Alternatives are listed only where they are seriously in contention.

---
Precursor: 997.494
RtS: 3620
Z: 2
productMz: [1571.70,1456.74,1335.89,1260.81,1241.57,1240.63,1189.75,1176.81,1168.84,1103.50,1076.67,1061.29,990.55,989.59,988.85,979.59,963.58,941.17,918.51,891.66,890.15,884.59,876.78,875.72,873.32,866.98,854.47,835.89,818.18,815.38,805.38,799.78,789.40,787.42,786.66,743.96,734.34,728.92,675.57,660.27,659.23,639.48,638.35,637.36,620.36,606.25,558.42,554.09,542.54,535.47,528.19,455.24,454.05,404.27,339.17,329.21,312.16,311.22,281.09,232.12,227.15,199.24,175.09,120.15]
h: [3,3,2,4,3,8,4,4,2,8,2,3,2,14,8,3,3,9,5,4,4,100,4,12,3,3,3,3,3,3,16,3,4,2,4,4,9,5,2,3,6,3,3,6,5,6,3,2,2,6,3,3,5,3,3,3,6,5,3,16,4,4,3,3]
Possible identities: {"ILPVDSEHNALAQAMGDGR": 0.99}
Monoisotopic mass: 1992.9687 Da
Share of listed intensity explained: 69%
Bond coverage: 16 of 18
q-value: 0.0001
Residues the ladder does not order: S6-E7, G16-D17
Annotated peaks:
175.09 y1
199.24 a2
227.15 b2
232.12 y2
329.21 y3-18
404.27 y4
535.47 y5
606.25 y6
728.92 y14^2
734.34 y7
805.38 y8
835.89 y16^2
875.72 y17-18^2
884.59 y17^2
891.66 b8
918.51 y9
941.17 y18^2
988.85 parent-18^2
989.59 y10
990.55 y10 13C
1076.67 b10
1103.50 y11
1189.75 b11
1240.63 y12
1241.57 y12 13C
1260.81 b12
1456.74 y14
1571.70 y15

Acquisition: This sample is of Methylorubrum extorquens PA1 origin. Conditions of this sample: strain: PA1; material: bacterial cells. The protein sample was treated with trypsin for digestion. Instrument = Orbitrap Fusion; fragmentation = HCD. Low-resolution MS/MS; allow 0.5 m/z on fragment masses.